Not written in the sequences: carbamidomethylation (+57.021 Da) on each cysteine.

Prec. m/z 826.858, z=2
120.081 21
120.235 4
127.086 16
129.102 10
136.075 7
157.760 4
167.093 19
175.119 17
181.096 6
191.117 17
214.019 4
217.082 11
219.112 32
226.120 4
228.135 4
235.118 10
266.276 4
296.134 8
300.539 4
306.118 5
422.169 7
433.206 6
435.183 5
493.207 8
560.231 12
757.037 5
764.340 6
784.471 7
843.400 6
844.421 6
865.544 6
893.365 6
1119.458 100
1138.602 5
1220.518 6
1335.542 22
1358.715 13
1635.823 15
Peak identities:
- y3 +CDK, 422.169
- y4 +A, 493.207
- y8, 893.365
- y10 +PE, 1119.458
- y10++, 560.231
- y11 +T, 1220.518
- y12 +D, 1335.542
- b2 +FA, 219.112
- b4 +VD, 433.206
- y1-H2O, 129.102
- a2, 191.117
- int(DT), 217.082
- imm(F), 120.081
Putative peptide: FAVDTPEEAAEACDK (near certain, 99%)
Calculated mass: 1651.7036 Da; Cleavages seen: 7 of 14; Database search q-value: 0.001; Source protein: Succinate--CoA ligase [ADP-forming] subunit beta (sucC, P53593); Protein positions: 23-37; Taxon: Pseudomonas aeruginosa; Measured neutral mass: 1651.701 Da; Stretches of unproven order: F1-A2, P6-E7, E8-E11, C13-K15

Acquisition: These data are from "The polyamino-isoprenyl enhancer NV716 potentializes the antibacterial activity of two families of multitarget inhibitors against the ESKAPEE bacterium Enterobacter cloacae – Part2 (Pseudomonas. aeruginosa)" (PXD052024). The sample was sourced from Pseudomonas aeruginosa BWHPSA046. The digest was prepared with trypsin. Data acquired on Q Exactive Plus. The peak lists were processed by MaxQuant, which moves fragments of known charge to their 1+ m/z.